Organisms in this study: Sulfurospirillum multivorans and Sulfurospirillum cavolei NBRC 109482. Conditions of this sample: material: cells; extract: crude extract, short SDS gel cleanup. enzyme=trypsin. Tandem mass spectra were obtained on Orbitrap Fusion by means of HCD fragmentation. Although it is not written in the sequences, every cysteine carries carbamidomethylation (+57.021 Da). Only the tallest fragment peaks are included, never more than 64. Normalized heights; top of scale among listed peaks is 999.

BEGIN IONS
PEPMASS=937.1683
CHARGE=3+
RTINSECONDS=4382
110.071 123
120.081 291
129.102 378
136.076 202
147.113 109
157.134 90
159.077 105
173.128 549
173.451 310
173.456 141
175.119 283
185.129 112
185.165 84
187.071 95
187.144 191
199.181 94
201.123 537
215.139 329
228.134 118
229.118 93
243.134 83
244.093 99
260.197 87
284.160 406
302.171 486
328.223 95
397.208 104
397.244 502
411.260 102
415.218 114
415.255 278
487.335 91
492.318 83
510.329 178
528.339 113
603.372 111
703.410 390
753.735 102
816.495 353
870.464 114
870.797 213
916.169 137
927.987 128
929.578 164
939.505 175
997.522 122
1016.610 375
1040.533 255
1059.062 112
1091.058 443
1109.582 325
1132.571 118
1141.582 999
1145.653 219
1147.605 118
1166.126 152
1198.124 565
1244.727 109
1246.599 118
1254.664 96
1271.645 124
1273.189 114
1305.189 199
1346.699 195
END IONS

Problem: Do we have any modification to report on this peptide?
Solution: Yes, oxidation on M15.

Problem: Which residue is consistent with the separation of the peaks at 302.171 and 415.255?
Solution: Measured gap 113.084 versus residue mass 113.084: a match to leucine or isoleucine (L/I).

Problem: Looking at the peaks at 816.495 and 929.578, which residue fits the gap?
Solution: The peaks are 113.083 apart, matching leucine or isoleucine (L/I) with residue mass 113.084.

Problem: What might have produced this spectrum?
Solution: TVTLLTTSDTKADAM(ox)VESLISEAIKR
P(correct): 99%
Alternatives: none close

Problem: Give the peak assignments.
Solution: 175.119 y1, 487.335 y4, 703.410 y6, 816.495 y7, 929.578 y8, 1016.610 y9, 1145.653 y10, 1244.727 y11, 939.505 y17^2+, 1040.533 y19^2+, 1091.058 y20^2+, 1141.582 y21^2+, 1198.124 y22^2+, 1254.664 y23^2+, 1305.189 y24^2+, 870.464 y24^3+, 201.123 b2, 302.171 b3, 415.255 b4, 528.339 b5, 1059.062 y20-64^2+, 1109.582 y21-64^2+, 1132.571 y21-18^2+, 1166.126 y22-64^2+, 1273.189 y24-64^2+, 284.160 b3-18, 397.244 b4-18, 510.329 b5-18, 173.128 a2, 157.134 internal AI-28, 159.077 internal AD-28, 185.129 internal AI, 187.071 internal AD, 187.144 internal TL-28, 215.139 internal TL, 229.118 internal VE, 328.223 internal TLL, 870.797 y24^3+ M+1